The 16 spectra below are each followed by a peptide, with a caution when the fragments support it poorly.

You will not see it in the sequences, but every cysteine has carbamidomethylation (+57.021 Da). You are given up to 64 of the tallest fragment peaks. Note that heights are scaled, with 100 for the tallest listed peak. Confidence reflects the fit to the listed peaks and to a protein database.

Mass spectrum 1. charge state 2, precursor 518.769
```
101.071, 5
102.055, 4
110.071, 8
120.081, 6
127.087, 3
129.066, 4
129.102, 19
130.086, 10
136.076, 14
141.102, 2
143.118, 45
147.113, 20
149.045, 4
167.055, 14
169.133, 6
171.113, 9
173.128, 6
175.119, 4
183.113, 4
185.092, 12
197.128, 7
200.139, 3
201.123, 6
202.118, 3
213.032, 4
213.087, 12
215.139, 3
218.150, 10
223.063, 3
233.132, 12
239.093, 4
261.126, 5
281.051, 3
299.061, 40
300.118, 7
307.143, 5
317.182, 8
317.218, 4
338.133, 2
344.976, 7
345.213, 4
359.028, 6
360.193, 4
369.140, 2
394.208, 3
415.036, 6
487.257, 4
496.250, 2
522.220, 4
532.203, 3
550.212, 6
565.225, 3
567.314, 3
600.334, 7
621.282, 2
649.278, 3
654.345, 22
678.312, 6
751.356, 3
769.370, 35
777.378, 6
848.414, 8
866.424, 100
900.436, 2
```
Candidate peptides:
* GLPDSSYVAK (99%)
Modifications: none
Monoisotopic mass: 1035.5237 Da
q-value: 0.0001
Protein: Titin isoform X1 (ttn.2, A0AC58GHF7)
Peak identities:
- 147.113: y(1)
- 218.150: y(2)
- 317.218: y(3)
- 567.314: y(5)
- 654.345: y(6)
- 769.370: y(7)
- 866.424: y(8)
- 171.113: b(2)
- 129.102: y(1)-18
- 130.086: y(1)-17
- 200.139: y(2)-18
- 201.123: y(2)-17
- 751.356: y(7)-18
- 848.414: y(8)-18
- 143.118: a(2)
- 185.092: internal-PD-28
- 213.087: internal-PD
- 300.118: internal-PDS
- 338.133: internal-SSY
- 550.212: internal-PDSSY
- 649.278: internal-PDSSYV
- 136.076: Y immonium

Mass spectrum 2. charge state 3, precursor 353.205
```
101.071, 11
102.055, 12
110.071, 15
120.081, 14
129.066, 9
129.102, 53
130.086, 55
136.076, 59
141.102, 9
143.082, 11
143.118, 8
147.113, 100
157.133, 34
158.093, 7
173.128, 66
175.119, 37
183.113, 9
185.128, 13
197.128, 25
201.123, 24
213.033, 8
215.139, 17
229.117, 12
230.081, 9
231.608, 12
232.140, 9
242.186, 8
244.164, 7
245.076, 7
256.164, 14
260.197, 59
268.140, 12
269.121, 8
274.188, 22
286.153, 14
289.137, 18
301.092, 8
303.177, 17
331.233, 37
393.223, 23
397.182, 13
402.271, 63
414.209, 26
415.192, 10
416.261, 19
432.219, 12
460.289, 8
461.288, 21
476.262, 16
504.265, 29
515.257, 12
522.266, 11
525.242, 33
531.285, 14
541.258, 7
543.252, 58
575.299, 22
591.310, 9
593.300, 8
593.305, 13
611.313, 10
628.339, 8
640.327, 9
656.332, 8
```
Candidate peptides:
* EREQLAALK (99%)
Modifications: none
Monoisotopic mass: 1056.5928 Da
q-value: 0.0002
Protein: ATPase inhibitor A, mitochondrial (atp5if1a, A3KNL5)
Peak identities:
- 147.113: y(1)
- 260.197: y(2)
- 331.233: y(3)
- 402.271: y(4)
- 286.153: b(2)
- 415.192: b(3)
- 543.252: b(4)
- 656.332: b(5)
- 129.102: y(1)-18
- 130.086: y(1)-17
- 242.186: y(2)-18
- 268.140: b(2)-18
- 269.121: b(2)-17
- 397.182: b(3)-18
- 525.242: b(4)-18
- 102.055: a(1)
- 515.257: a(4)
- 628.339: a(5)
- 256.164: internal-LAA
- 414.209: internal-REQ
- 101.071: Q immonium

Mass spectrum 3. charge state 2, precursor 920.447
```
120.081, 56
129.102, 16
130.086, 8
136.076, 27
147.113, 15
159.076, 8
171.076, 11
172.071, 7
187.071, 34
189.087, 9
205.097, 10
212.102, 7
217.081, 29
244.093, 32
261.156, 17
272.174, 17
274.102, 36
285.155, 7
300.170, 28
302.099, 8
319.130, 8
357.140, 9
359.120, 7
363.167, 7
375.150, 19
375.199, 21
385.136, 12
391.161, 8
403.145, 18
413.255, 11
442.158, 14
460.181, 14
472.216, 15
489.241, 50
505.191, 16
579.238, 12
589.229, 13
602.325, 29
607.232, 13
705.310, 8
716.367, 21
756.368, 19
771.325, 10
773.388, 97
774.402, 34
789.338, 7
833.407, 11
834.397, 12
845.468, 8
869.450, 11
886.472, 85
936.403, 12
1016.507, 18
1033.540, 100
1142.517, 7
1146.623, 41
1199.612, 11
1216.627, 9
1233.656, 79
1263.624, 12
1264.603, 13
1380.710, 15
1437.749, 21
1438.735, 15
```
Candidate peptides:
* TDGEGFSLFLGNLNNNK (99%)
Modifications: none
Monoisotopic mass: 1838.8799 Da
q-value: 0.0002
Protein: Nucleolin (ncl, F1R6L6)
Peak identities:
- 147.113: y(1)
- 261.156: y(2)
- 375.199: y(3)
- 489.241: y(4)
- 602.325: y(5)
- 716.367: y(6)
- 773.388: y(7)
- 886.472: y(8)
- 1033.540: y(9)
- 1146.623: y(10)
- 1233.656: y(11)
- 1437.749: y(13)
- 217.081: b(2)
- 274.102: b(3)
- 403.145: b(4)
- 607.232: b(6)
- 129.102: y(1)-18
- 130.086: y(1)-17
- 472.216: y(4)-17
- 756.368: y(7)-17
- 869.450: y(8)-17
- 1016.507: y(9)-17
- 1216.627: y(11)-17
- 385.136: b(4)-18
- 442.158: b(5)-18
- 589.229: b(6)-18
- 789.338: b(8)-18
- 936.403: b(9)-18
- 189.087: a(2)
- 375.150: a(4)
- 579.238: a(6)
- 159.076: internal-GE-28
- 172.071: internal-GN
- 187.071: internal-GE
- 205.097: internal-GF
- 244.093: internal-GEG
- 285.155: internal-LGN
- 302.099: internal-DGE
- 359.120: internal-DGEG
- 391.161: internal-GEGF
- 120.081: F immonium

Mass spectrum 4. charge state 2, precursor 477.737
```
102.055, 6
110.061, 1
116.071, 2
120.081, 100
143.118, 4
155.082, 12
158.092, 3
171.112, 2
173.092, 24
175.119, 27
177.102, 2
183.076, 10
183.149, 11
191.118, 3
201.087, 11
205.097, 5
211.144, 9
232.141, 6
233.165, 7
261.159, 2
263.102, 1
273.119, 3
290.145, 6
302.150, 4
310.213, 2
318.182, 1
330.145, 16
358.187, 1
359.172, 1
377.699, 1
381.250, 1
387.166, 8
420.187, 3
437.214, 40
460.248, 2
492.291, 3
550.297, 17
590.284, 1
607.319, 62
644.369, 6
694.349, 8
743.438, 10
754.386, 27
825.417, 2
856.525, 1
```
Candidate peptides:
* EAFGLFDR (99%)
Modifications: none
Monoisotopic mass: 953.4607 Da
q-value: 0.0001
Protein: Fast skeletal muscle myosin light polypeptide 3 (mylz3, Q9I8U7)
Peak identities:
- 175.119: y(1)
- 290.145: y(2)
- 437.214: y(3)
- 550.297: y(4)
- 607.319: y(5)
- 754.386: y(6)
- 377.699: y(6)(2+)
- 825.417: y(7)
- 201.087: b(2)
- 158.092: y(1)-17
- 273.119: y(2)-17
- 420.187: y(3)-17
- 183.076: b(2)-18
- 330.145: b(3)-18
- 387.166: b(4)-18
- 102.055: a(1)
- 173.092: a(2)
- 143.118: internal-GL-28
- 171.112: internal-GL
- 177.102: internal-FG-28
- 205.097: internal-FG
- 233.165: internal-LF-28
- 261.159: internal-LF
- 263.102: internal-FD
- 318.182: internal-FGL
- 120.081: F immonium

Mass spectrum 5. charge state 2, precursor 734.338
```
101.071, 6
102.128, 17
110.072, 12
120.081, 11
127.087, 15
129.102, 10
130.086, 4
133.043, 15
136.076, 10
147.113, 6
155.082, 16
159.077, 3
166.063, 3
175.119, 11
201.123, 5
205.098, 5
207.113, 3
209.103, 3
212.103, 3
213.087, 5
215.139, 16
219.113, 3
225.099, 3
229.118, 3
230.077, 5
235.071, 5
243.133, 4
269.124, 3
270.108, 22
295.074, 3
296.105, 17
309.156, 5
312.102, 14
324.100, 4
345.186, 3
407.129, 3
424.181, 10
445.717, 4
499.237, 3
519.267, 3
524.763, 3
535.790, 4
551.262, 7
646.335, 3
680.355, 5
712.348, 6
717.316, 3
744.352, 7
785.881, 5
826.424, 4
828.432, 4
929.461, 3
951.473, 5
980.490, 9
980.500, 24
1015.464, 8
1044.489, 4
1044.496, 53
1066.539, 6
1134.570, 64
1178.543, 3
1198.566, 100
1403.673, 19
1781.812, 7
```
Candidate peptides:
* GPDPGPGPM[Oxidation]GLM[Oxidation]GPR (99%)
Modifications: oxidation on M9 and oxidation on M12
Monoisotopic mass: 1466.6646 Da
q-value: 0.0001
Protein: Collagen alpha-2(I) chain isoform X1 (col1a2, Q6IQX2)
Peak identities:
- 175.119: y(1)
- 646.335: y(6)
- 445.717: y(8)(2+)
- 1044.496: y(10)
- 551.262: y(11)(2+)
- 1198.566: y(12)
- 155.082: b(2)
- 270.108: b(3)
- 424.181: b(5)
- 826.424: y(8)-64
- 980.500: y(10)-64
- 519.267: y(11)-64(2+)
- 1134.570: y(12)-64
- 127.087: a(2)
- 212.103: internal-GPG
- 309.156: internal-PGPG

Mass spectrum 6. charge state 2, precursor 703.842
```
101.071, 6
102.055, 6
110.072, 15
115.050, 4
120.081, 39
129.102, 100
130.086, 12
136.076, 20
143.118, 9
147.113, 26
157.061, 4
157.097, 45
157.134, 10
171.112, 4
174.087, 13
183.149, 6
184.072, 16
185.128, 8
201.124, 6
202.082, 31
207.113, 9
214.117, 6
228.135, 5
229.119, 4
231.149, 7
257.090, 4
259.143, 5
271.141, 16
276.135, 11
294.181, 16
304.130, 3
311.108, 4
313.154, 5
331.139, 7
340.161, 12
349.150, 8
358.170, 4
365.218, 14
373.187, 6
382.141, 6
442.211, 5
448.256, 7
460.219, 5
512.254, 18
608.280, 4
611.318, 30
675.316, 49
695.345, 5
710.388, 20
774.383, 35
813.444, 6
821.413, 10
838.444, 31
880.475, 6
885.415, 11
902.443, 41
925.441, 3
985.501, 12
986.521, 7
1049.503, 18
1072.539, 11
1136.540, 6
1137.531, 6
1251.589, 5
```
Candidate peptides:
* GVNSFQVYM[Oxidation]AFK (99%)
Modifications: oxidation on M9
Monoisotopic mass: 1405.6700 Da
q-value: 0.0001
Protein: Dihydropyrimidinase-related protein 3 (dpysl3, Q52PJ5)
Peak identities:
- 147.113: y(1)
- 294.181: y(2)
- 365.218: y(3)
- 512.254: y(4)
- 675.316: y(5)
- 774.383: y(6)
- 902.443: y(7)
- 1049.503: y(8)
- 1136.540: y(9)
- 157.097: b(2)
- 271.141: b(3)
- 358.170: b(4)
- 130.086: y(1)-17
- 448.256: y(4)-64
- 611.318: y(5)-64
- 710.388: y(6)-64
- 838.444: y(7)-64
- 885.415: y(7)-17
- 1072.539: y(9)-64
- 340.161: b(4)-18
- 129.102: a(2)
- 174.087: internal-NS-28
- 184.072: internal-NS-18
- 202.082: internal-NS
- 214.117: internal-VN
- 228.135: internal-QV
- 276.135: internal-FQ
- 311.108: internal-YM[Oxidation]
- 331.139: internal-NSF-18
- 349.150: internal-NSF
- 382.141: internal-YM[Oxidation]A
- 101.071: Q immonium
- 120.081: F immonium
- 136.076: Y immonium

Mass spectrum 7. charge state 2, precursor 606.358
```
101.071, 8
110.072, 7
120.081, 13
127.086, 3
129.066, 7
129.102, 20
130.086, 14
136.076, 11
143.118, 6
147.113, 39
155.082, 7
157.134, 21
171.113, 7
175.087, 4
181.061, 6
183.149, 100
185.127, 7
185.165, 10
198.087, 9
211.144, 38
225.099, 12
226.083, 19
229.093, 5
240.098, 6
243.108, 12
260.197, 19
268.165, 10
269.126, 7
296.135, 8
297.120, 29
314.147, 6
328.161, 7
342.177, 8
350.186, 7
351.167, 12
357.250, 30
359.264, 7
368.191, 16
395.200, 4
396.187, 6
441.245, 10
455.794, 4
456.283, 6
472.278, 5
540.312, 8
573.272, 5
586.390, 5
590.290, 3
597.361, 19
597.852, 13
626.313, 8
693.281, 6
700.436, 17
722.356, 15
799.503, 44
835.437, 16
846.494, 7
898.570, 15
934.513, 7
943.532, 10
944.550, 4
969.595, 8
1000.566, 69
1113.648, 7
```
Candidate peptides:
* QNAVVNNLVLK (99%)
Modifications: none
Monoisotopic mass: 1210.7034 Da
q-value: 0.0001
Protein: Titin isoform X1 (ttn.1, A0AC58GHJ4)
Peak identities:
- 147.113: y(1)
- 260.197: y(2)
- 359.264: y(3)
- 586.390: y(5)
- 700.436: y(6)
- 799.503: y(7)
- 898.570: y(8)
- 969.595: y(9)
- 243.108: b(2)
- 314.147: b(3)
- 129.102: y(1)-18
- 130.086: y(1)-17
- 225.099: b(2)-18
- 226.083: b(2)-17
- 296.135: b(3)-18
- 297.120: b(3)-17
- 395.200: b(4)-18
- 396.187: b(4)-17
- 722.356: b(7)-18
- 835.437: b(8)-18
- 934.513: b(9)-18
- 101.071: a(1)
- 597.361: parent-18(2+)
- 597.852: parent-17(2+)
- 328.161: internal-VNN
- 342.177: internal-NNL
- 441.245: internal-VNNL

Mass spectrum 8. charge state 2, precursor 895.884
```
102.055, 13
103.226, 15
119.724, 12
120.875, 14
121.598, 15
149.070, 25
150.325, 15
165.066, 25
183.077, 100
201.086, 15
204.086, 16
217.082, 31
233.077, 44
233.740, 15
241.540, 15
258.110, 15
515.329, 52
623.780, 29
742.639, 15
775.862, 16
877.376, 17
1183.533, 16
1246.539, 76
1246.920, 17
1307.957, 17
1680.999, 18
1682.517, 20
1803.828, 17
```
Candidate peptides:
* EGAESAPEGEM[Oxidation]QQQQR (60%)
Peak identities:
- 1246.539: y(10)
- 623.780: y(10)(2+)
- 258.110: b(3)
- 102.055: a(1)

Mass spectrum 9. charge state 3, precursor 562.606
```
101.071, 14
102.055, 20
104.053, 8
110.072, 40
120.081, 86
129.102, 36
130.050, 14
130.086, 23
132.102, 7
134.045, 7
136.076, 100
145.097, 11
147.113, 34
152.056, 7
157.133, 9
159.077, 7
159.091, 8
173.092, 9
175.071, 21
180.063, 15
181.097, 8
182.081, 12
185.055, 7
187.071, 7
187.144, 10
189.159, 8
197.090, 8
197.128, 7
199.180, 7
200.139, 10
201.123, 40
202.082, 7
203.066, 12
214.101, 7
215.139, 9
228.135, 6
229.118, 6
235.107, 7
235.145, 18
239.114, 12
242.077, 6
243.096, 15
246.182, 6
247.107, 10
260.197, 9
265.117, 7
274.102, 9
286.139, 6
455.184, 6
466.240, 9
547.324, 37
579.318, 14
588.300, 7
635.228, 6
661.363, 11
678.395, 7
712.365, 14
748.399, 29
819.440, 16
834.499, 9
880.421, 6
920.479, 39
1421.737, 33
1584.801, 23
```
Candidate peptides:
* DSGEYTITASNPFGVK (99%)
Modifications: none
Monoisotopic mass: 1684.7944 Da
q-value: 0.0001
Protein: Titin isoform X1 (ttn.1, A0AC58GHJ4)
Peak identities:
- 147.113: y(1)
- 246.182: y(2)
- 547.324: y(5)
- 661.363: y(6)
- 748.399: y(7)
- 819.440: y(8)
- 920.479: y(9)
- 203.066: b(2)
- 129.102: y(1)-18
- 130.086: y(1)-17
- 185.055: b(2)-18
- 242.077: b(3)-18
- 635.228: b(6)-18
- 175.071: a(2)
- 145.097: internal-TA-28
- 159.077: internal-AS
- 173.092: internal-TA
- 187.071: internal-GE
- 187.144: internal-TI-28
- 197.128: internal-TI-18
- 202.082: internal-SN
- 215.139: internal-TI
- 247.107: internal-YT-18
- 265.117: internal-YT
- 274.102: internal-SGE
- 102.055: E immonium
- 120.081: F immonium
- 136.076: Y immonium

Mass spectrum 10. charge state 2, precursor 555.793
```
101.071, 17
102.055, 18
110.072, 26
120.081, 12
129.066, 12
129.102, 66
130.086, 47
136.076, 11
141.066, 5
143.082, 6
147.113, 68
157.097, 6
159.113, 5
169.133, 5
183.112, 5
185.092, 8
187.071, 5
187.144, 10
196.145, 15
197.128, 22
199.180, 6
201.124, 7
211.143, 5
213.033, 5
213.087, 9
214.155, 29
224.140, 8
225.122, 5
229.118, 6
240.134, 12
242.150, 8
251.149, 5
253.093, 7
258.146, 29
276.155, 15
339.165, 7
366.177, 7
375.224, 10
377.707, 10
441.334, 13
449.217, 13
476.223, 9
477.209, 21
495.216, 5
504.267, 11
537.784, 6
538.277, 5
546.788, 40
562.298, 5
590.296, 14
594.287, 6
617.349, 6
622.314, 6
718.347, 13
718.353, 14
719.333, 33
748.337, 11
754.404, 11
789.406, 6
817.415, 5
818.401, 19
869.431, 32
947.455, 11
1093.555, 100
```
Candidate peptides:
* QIDHLEVEK (99%)
Modifications: none
Monoisotopic mass: 1109.5717 Da
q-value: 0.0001
Protein: Major vault protein (mvp, Q6P3L0)
Peak identities:
- 147.113: y(1)
- 276.155: y(2)
- 375.224: y(3)
- 504.267: y(4)
- 617.349: y(5)
- 754.404: y(6)
- 377.707: y(6)(2+)
- 869.431: y(7)
- 242.150: b(2)
- 129.102: y(1)-18
- 130.086: y(1)-17
- 258.146: y(2)-18
- 224.140: b(2)-18
- 225.122: b(2)-17
- 339.165: b(3)-18
- 476.223: b(4)-18
- 477.209: b(4)-17
- 590.296: b(5)-17
- 718.353: b(6)-18
- 719.333: b(6)-17
- 817.415: b(7)-18
- 818.401: b(7)-17
- 947.455: b(8)-17
- 101.071: a(1)
- 214.155: a(2)
- 546.788: parent-18(2+)
- 201.124: internal-ID-28
- 229.118: internal-ID
- 251.149: internal-HL
- 253.093: internal-DH
- 366.177: internal-IDH
- 495.216: internal-DHLE
- 102.055: E immonium
- 110.072: H immonium

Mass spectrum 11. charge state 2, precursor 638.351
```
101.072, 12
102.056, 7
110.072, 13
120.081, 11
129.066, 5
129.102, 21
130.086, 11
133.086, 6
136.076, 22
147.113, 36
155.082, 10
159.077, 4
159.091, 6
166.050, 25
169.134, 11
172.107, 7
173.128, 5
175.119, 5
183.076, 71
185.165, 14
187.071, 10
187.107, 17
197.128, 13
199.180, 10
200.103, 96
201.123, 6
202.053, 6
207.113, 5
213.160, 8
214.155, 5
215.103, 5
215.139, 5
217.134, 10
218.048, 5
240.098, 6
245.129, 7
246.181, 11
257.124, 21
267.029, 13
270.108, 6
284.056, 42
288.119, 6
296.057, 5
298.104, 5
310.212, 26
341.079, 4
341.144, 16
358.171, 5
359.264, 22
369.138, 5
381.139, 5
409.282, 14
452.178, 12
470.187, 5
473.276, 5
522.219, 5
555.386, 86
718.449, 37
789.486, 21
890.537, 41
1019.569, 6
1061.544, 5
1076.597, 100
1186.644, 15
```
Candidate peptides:
* AQGETAYPVLVK (99%)
Modifications: none
Monoisotopic mass: 1274.6871 Da
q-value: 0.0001
Protein: Collagen type X alpha 1 (col10a1a, A2RQR3)
Peak identities:
- 147.113: y(1)
- 246.181: y(2)
- 359.264: y(3)
- 555.386: y(5)
- 718.449: y(6)
- 789.486: y(7)
- 890.537: y(8)
- 1019.569: y(9)
- 1076.597: y(10)
- 200.103: b(2)
- 257.124: b(3)
- 129.102: y(1)-18
- 130.086: y(1)-17
- 1186.644: y(11)-18
- 183.076: b(2)-17
- 240.098: b(3)-17
- 369.138: b(4)-17
- 470.187: b(5)-17
- 172.107: a(2)
- 159.077: internal-GE-28
- 169.134: internal-PV-28
- 185.165: internal-VL-28
- 187.071: internal-GE
- 197.128: internal-PV
- 213.160: internal-VL
- 270.108: internal-GET-18
- 288.119: internal-GET
- 310.212: internal-PVL
- 409.282: internal-PVLV
- 473.276: internal-YPVL
- 101.072: Q immonium
- 102.056: E immonium
- 136.076: Y immonium

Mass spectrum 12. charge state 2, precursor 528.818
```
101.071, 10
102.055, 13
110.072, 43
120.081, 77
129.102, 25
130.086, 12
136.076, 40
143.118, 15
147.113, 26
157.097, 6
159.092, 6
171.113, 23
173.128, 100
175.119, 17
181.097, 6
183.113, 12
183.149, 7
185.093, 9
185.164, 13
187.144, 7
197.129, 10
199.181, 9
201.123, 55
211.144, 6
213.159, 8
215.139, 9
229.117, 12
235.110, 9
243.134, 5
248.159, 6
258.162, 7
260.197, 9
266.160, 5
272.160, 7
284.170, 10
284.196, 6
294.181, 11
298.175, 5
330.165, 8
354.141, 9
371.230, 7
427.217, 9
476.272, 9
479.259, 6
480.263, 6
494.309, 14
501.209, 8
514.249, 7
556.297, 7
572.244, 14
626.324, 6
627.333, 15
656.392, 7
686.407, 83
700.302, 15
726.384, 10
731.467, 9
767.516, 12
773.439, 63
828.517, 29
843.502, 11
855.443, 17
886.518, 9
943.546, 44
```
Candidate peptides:
* LGISPLSEIK (99%)
Modifications: none
Monoisotopic mass: 1055.6227 Da
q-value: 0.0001
Protein: Tpd52 like 2a isoform X1 (tpd52l2a, A0A8M2BEH5)
Peak identities:
- 147.113: y(1)
- 260.197: y(2)
- 476.272: y(4)
- 686.407: y(6)
- 773.439: y(7)
- 886.518: y(8)
- 943.546: y(9)
- 171.113: b(2)
- 284.196: b(3)
- 371.230: b(4)
- 129.102: y(1)-18
- 130.086: y(1)-17
- 143.118: a(2)
- 298.175: internal-ISP
- 330.165: internal-LSE
- 427.217: internal-PLSE
- 102.055: E immonium

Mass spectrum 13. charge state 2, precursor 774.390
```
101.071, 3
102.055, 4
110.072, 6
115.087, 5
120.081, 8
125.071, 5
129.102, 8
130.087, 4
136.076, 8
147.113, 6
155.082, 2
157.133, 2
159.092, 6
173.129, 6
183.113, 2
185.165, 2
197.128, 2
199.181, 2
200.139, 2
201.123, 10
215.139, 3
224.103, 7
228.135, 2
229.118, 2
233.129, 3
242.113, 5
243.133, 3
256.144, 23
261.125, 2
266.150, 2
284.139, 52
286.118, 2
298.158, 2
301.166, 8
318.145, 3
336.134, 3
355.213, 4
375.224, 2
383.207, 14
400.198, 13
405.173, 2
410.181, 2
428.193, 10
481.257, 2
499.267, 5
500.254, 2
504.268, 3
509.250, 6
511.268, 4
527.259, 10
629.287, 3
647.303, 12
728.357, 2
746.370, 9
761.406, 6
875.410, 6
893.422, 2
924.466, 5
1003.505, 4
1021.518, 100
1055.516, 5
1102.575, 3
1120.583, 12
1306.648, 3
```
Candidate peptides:
* GSPWVPYGSLEVEK (99%)
Modifications: none
Monoisotopic mass: 1546.7668 Da
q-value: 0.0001
Protein: Nebulin isoform X1 (neb, A0AC58GGB3)
Peak identities:
- 147.113: y(1)
- 375.224: y(3)
- 504.268: y(4)
- 761.406: y(7)
- 924.466: y(8)
- 1021.518: y(9)
- 511.268: y(9)(2+)
- 1120.583: y(10)
- 1306.648: y(11)
- 242.113: b(3)
- 428.193: b(4)
- 527.259: b(5)
- 129.102: y(1)-18
- 130.087: y(1)-17
- 1003.505: y(9)-18
- 1102.575: y(10)-18
- 224.103: b(3)-18
- 410.181: b(4)-18
- 509.250: b(5)-18
- 400.198: a(4)
- 499.267: a(5)
- 173.129: internal-SL-28
- 183.113: internal-SL-18
- 197.128: internal-VP
- 201.123: internal-SL
- 215.139: internal-LE-28
- 229.118: internal-EV
- 233.129: internal-PY-28
- 243.133: internal-LE
- 256.144: internal-PW-28
- 261.125: internal-PY
- 284.139: internal-PW
- 318.145: internal-PYG
- 383.207: internal-PWV
- 405.173: internal-PYGS
- 647.303: internal-PYGSLE
- 102.055: E immonium
- 136.076: Y immonium
- 159.092: W immonium

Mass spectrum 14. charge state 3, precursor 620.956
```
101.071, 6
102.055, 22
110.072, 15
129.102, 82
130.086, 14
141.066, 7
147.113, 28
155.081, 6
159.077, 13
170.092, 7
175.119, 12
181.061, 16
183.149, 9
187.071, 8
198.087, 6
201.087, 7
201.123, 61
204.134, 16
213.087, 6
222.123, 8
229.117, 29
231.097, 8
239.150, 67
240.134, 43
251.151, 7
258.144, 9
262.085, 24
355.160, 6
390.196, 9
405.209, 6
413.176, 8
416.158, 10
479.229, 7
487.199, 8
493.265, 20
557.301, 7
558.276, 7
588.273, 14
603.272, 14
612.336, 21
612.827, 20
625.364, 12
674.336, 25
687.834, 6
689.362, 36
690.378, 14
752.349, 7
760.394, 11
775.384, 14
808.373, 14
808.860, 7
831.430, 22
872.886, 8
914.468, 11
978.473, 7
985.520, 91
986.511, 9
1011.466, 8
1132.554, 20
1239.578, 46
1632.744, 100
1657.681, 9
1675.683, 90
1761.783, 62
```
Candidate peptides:
* VEEEEERNQSLQNEK (90%)
Modifications: none
Monoisotopic mass: 1859.8497 Da
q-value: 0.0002
Protein: Myosin-10 isoform X1 (myh10, A0A8M3BA62)
Peak identities:
- 147.113: y(1)
- 390.196: y(3)
- 687.834: y(11)(2+)
- 752.349: y(12)(2+)
- 1632.744: y(13)
- 1761.783: y(14)
- 229.117: b(2)
- 487.199: b(4)
- 129.102: y(1)-18
- 130.086: y(1)-17
- 258.144: y(2)-18
- 808.373: y(13)-17(2+)
- 872.886: y(14)-17(2+)
- 201.123: a(2)
- 101.071: Q immonium
- 102.055: E immonium

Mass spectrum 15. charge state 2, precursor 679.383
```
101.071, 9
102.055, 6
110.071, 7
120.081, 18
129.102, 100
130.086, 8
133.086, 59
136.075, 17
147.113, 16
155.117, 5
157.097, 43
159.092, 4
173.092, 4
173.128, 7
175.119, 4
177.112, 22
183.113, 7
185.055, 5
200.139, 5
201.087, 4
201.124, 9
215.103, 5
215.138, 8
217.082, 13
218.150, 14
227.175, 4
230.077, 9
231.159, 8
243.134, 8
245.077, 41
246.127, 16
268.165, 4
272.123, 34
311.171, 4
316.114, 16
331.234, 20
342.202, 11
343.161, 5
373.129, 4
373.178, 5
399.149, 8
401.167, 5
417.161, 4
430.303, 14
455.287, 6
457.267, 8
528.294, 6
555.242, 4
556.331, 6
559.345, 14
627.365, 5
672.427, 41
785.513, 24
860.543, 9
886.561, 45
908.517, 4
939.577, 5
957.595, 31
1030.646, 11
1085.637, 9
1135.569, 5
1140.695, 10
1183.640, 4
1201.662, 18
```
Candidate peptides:
* GVDEATIIEVLAK (99%)
Modifications: none
Monoisotopic mass: 1356.7500 Da
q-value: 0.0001
Protein: Annexin (anxa1c, Q804H0)
Peak identities:
- 147.113: y(1)
- 218.150: y(2)
- 331.234: y(3)
- 430.303: y(4)
- 559.345: y(5)
- 672.427: y(6)
- 785.513: y(7)
- 886.561: y(8)
- 957.595: y(9)
- 1201.662: y(11)
- 157.097: b(2)
- 272.123: b(3)
- 401.167: b(4)
- 130.086: y(1)-17
- 200.139: y(2)-18
- 201.124: y(2)-17
- 555.242: b(6)-18
- 129.102: a(2)
- 173.092: internal-AT
- 201.087: internal-EA
- 215.103: internal-VD
- 215.138: internal-TI
- 217.082: internal-DE-28
- 227.175: internal-II
- 243.134: internal-IE
- 245.077: internal-DE
- 316.114: internal-DEA
- 342.202: internal-IEV
- 417.161: internal-DEAT
- 455.287: internal-IIEV
- 457.267: internal-TIIE
- 102.055: E immonium

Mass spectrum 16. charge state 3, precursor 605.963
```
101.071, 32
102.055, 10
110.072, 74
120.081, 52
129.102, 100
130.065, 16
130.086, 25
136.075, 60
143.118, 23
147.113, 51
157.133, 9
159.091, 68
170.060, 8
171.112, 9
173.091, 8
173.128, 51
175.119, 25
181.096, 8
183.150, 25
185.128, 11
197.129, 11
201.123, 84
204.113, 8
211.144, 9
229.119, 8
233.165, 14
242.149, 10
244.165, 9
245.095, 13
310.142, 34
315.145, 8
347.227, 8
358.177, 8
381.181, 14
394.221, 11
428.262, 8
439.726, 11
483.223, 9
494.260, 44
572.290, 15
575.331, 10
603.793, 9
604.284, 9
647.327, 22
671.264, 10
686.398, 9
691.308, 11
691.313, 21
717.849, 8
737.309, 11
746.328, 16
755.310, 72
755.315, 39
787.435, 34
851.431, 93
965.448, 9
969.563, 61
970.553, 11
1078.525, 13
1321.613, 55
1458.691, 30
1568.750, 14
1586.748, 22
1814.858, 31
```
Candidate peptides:
* M[Oxidation]LNHQDPLPM[Oxidation]LPSYK (90%)
Modifications: oxidation on M1 and oxidation on M10
Monoisotopic mass: 1814.8695 Da
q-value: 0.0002
Protein: DNA topoisomerase 2 (top2b, Q1LUT2)
Peak identities:
- 147.113: y(1)
- 494.260: y(4)
- 851.431: y(7)
- 755.315: b(6)
- 965.448: b(8)
- 483.223: b(8)(2+)
- 129.102: y(1)-18
- 130.086: y(1)-17
- 787.435: y(7)-64
- 197.129: b(2)-64
- 691.313: b(6)-64
- 358.177: internal-LPM[Oxidation]
- 101.071: Q immonium
- 110.072: H immonium
- 136.075: Y immonium

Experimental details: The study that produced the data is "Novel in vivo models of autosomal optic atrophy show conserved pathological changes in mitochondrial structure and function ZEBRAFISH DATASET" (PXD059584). The specimen is from Danio rerio. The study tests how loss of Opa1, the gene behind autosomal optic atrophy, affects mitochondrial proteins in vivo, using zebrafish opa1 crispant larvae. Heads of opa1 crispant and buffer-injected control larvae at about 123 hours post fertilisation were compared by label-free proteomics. The peptides come from proteins digested with trypsin. Instrument | Q Exactive. Processing: isotope clusters collapsed and converted to charge 1; other peaks left as measured.